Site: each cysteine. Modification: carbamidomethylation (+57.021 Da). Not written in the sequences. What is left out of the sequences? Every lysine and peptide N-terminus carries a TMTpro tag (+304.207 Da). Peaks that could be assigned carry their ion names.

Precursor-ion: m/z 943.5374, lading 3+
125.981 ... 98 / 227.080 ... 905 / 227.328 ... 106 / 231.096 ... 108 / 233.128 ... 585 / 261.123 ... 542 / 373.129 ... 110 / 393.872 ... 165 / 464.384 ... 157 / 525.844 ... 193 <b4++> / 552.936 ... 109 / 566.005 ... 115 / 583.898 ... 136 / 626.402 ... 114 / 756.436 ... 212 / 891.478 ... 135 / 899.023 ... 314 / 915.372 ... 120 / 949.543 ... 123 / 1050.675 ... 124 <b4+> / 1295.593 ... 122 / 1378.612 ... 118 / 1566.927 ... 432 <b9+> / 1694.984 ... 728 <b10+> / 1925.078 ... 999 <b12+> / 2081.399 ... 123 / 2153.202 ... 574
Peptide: AKIELSSTQQTEINLPYITA (60%)
Measured neutral mass: 2827.590 Da

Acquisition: Digestion of the proteins employed trypsin. The data come from Orbitrap Exploris 480. Processing: isotope clusters collapsed and converted to charge 1; other peaks left as measured.